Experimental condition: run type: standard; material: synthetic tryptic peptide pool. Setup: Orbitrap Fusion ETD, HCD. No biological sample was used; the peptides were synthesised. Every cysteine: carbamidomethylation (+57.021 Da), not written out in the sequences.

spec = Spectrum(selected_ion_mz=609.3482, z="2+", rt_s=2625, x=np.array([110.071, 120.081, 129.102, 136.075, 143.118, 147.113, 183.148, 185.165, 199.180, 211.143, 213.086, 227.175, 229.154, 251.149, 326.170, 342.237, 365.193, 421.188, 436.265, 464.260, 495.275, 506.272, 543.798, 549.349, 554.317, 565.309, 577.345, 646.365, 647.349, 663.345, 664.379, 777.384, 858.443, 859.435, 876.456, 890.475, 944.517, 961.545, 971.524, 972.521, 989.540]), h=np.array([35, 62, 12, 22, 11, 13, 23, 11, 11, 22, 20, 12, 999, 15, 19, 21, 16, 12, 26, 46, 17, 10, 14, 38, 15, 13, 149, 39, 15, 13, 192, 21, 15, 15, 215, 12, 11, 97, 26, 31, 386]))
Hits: {"VLNHLSPDLPL": "confident"}
Modifications: none | Elemental formula: C56H92N14O16 | Calculated mass: 1216.6816 Da | Precursor error: +0.2 ppm | Matched intensity: 91% | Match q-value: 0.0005 | Order not shown by the fragments: V1-H4, P7-D8
What each peak is: 110.071 [imm(H)], 185.165 [a2], 211.143 [y2-H2O], 213.086 [int(PD)], 229.154 [y2], 251.149 [int(HL)], 326.170 [int(PDL)], 342.237 [y3], 365.193 [int(LNH)], 436.265 [a4], 464.260 [b4], 495.275 [b9²⁺], 543.798 [b10²⁺], 549.349 [a5], 554.317 [y5], 577.345 [b5], 646.365 [b6-H2O], 647.349 [b6-NH3], 664.379 [b6], 858.443 [b8-H2O], 859.435 [b8-NH3], 876.456 [b8], 961.545 [a9], 971.524 [b9-H2O], 972.521 [b9-NH3], 989.540 [b9]